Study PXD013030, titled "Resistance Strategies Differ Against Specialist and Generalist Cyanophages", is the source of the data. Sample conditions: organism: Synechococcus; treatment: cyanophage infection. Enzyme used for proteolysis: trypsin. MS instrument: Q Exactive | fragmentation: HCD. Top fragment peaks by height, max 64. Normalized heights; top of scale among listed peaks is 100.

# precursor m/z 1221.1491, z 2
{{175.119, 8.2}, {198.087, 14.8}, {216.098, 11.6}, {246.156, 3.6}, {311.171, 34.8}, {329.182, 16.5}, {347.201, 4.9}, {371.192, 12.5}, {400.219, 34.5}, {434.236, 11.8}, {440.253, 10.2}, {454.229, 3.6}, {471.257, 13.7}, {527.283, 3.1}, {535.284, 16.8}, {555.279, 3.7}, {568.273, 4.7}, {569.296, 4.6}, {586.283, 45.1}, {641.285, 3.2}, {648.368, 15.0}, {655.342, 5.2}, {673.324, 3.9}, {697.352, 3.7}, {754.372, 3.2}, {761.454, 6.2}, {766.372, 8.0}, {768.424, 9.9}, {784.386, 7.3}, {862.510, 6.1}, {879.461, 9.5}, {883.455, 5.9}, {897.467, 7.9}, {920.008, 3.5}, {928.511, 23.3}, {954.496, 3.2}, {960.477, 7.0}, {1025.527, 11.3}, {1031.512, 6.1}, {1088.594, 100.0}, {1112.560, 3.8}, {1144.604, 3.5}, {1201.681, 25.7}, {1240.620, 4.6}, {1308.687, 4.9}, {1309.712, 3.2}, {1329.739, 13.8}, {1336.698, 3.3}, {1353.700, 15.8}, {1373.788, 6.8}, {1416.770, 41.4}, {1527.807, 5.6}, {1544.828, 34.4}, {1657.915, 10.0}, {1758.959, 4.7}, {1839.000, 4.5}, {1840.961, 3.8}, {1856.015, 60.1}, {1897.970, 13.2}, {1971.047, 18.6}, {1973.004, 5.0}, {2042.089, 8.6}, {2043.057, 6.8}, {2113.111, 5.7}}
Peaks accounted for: 175.119 -> y1, 246.156 -> y2, 347.201 -> y3, 434.236 -> y4, 535.284 -> y5, 648.368 -> y6, 761.454 -> y7, 1088.594 -> y10, 1201.681 -> y11, 1329.739 -> y12, 1416.770 -> y13, 1544.828 -> y14, 1657.915 -> y15, 1758.959 -> y16, 1856.015 -> y17, 928.511 -> y17^2, 1971.047 -> y18, 2042.089 -> y19, 2113.111 -> y20, 216.098 -> b2, 329.182 -> b3, 400.219 -> b4, 471.257 -> b5, 586.283 -> b6, 784.386 -> b8, 897.467 -> b9, 1025.527 -> b10, 1112.560 -> b11, 1240.620 -> b12, 1353.700 -> b13, 1527.807 -> y14-NH3, 1839.000 -> y17-NH3, 198.087 -> b2-H2O, 311.171 -> b3-H2O, 568.273 -> b6-H2O, 766.372 -> b8-H2O, 879.461 -> b9-H2O, 371.192 -> internal IAAD, 440.253 -> internal PTLQ, 527.283 -> internal PTLQS, 655.342 -> internal PTLQSQ
Best candidate: [Carbamidomethyl]-ASIAADPTLQSQLPETLLTSTAR
How sure: 0.65
Other candidates: none of these (confidence 0.35)
Observed mass: 2440.284 Da